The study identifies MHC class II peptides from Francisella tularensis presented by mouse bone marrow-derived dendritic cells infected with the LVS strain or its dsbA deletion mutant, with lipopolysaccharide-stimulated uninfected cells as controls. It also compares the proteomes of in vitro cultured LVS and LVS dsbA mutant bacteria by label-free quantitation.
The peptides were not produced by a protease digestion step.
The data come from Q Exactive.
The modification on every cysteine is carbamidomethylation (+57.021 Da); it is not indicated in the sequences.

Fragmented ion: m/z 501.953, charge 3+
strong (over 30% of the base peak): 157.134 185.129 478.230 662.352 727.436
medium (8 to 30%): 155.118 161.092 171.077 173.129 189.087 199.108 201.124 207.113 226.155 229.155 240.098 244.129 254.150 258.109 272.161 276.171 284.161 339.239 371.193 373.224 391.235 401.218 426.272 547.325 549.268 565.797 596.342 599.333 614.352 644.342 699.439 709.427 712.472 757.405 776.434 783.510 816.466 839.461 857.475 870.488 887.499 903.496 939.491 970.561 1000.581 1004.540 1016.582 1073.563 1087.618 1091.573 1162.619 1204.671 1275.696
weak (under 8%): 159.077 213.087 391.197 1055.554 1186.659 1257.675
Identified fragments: 157.134 [a(2)+], 159.077 [internal-AS], 161.092 [internal-ST-CO], 171.077 [internal-ST-H2O], 173.129 [internal-IS-CO], 185.129 [b(2)+], 189.087 [internal-ST], 201.124 [internal-IS], 213.087 [internal-DP], 226.155 [internal-PK], 229.155 [y(2)+], 244.129 [internal-KD], 254.150 [b(3)-H2O+], 272.161 [b(3)+], 276.171 [internal-FK], 339.239 [internal-PKI], 373.224 [y(7)++], 391.197 [internal-FKD], 401.218 [b(4)-H2O+], 426.272 [internal-PKIS], 478.230 [internal-SFKD], 547.325 [b(5)+], 614.352 [internal-PKISTS], 644.342 [b(6)-H2O+], 662.352 [b(6)+], 727.436 [y(7)-H2O+], 887.499 [b(8)+], 1000.581 [b(9)+], 1087.618 [b(10)+], 1257.675 [b(12)-H2O+], 1275.696 [b(12)+]
Suggested sequence: IASFKDPKISTSLP
P(correct): 0.99
Close rivals: -
Mods: none
Elemental formula: C69H114N16O21
Monoisotopic mass: 1502.8344 Da
Organism: Mus musculus
Neutral mass: 1502.837 Da
Residues the ladder does not order: I1-A2, F4-K5, T11-S12, L13-P14